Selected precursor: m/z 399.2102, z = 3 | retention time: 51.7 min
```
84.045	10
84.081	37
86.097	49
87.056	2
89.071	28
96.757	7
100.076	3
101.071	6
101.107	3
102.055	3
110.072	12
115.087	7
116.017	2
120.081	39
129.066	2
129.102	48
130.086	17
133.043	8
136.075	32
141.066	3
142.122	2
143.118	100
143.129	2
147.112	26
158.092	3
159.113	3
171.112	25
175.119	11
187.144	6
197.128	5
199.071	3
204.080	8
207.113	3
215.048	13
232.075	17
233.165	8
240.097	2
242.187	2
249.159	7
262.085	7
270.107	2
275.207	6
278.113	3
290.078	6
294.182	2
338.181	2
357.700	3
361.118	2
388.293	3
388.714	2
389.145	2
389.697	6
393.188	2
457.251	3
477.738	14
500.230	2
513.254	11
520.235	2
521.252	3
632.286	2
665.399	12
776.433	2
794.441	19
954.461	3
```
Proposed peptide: AVAC[+57.0215]EYNLKK
Confidence: 0.99
Formula: C52H86N14O16S | Precursor mass error: +1.7 ppm | Protein: Peptidase S1 domain-containing protein (TRIADDRAFT_63088, B3RNH0) | Location: 107-116
Fragment matches:
```
84.045	10 [immonium E-H2O]
84.081	37 [immonium K-NH3]
86.097	49 [immonium L/I]
87.056	2 [immonium N]
89.071	28 [n/a]
96.757	7 [n/a]
100.076	3 [n/a]
101.071	6 [n/a]
101.107	3 [immonium K]
102.055	3 [immonium E]
110.072	12 [n/a]
115.087	7 [n/a]
116.017	2 [n/a]
120.081	39 [n/a]
129.066	2 [n/a]
129.102	48 [y(1)-H2O]
130.086	17 [y(1)-NH3]
133.043	8 [immonium C(cam)]
136.075	32 [immonium Y]
141.066	3 [n/a]
142.122	2 [n/a]
143.118	100 [a(2)]
143.129	2 [n/a]
147.112	26 [y(1)]
158.092	3 [n/a]
159.113	3 [n/a]
171.112	25 [b(2)]
175.119	11 [n/a]
187.144	6 [n/a]
197.128	5 [n/a]
199.071	3 [n/a]
204.080	8 [int. AC[+57.0215]-CO]
207.113	3 [n/a]
215.048	13 [n/a]
232.075	17 [int. AC[+57.0215]]
233.165	8 [n/a]
240.097	2 [n/a]
242.187	2 [int. LK]
249.159	7 [n/a]
262.085	7 [int. C[+57.0215]E-CO]
270.107	2 [n/a]
275.207	6 [y(2)]
278.113	3 [int. YN]
290.078	6 [int. C[+57.0215]E]
294.182	2 [n/a]
338.181	2 [n/a]
357.700	3 [n/a]
361.118	2 [int. AC[+57.0215]E]
388.293	3 [y(3)]
388.714	2 [y(6)-H2O++]
389.145	2 [n/a]
389.697	6 [n/a]
393.188	2 [n/a]
457.251	3 [n/a]
477.738	14 [y(7)++]
500.230	2 [n/a]
513.254	11 [y(8)++]
520.235	2 [n/a]
521.252	3 [n/a]
632.286	2 [n/a]
665.399	12 [y(5)]
776.433	2 [y(6)-H2O]
794.441	19 [y(6)]
954.461	3 [y(7)]
```

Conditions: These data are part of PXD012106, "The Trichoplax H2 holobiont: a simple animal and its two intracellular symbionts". This sample is of Trichoplax sp. H2 origin. Protease for the digest: trypsin. The instrument was Q Exactive, and the fragmentation method was HCD.